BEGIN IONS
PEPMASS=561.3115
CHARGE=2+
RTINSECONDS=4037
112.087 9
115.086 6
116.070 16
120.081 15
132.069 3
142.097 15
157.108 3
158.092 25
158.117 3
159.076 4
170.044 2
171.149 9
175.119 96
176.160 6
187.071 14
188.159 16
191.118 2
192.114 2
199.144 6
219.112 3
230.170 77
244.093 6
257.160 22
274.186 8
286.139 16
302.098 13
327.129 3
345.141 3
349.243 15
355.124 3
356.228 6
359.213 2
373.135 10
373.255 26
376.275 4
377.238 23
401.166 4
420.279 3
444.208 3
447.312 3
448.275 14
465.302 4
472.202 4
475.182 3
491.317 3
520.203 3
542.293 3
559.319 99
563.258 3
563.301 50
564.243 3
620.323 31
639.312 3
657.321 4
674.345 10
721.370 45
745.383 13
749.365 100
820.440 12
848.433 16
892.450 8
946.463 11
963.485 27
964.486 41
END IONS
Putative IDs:
1. (tmt)-FADGEVVR - almost certain, 99%
Modified residues: a TMT 6/10/11-plex tag on the N-terminus | Mass error: +0.4 ppm | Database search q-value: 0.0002 | Protein: Delta(14)-sterol reductase LBR (LBR, Q14739) | Location: 6-13 | Species: Homo sapiens | Stretches of unproven order: none
Peak identities: 749.365: b5, 559.319: y5, 175.119: y1, 230.170: cleaved tag, 563.301: b3, 721.370: a5, 620.323: b4, 373.255: y3, 158.092: y1-NH3, 377.238: b1, 257.160: y2-NH3, 848.433: b6, 286.139: GEV internal, 349.243: a1, 120.081: immonium F, 448.275: b2, 187.071: AD internal, 745.383: y7, 302.098: DGE internal, 820.440: a6, 674.345: y6, 373.135: ADGE internal, 112.087: immonium R-NH3, 171.149: VV-CO internal, 274.186: y2, 199.144: VV internal, 244.093: ADG internal, 356.228: y3-NH3, 159.076: AD-CO internal, 401.166: DGEV internal, 657.321: y6-NH3, 542.293: y5-NH3, 420.279: a2, 157.108: y1-H2O

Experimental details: Organism(s): Homo sapiens. Conditions of this sample: strain: KKU-100; material: biliary tract cancer cells; extract: whole proteome. The sample was digested using trypsin. MS used: Q Exactive.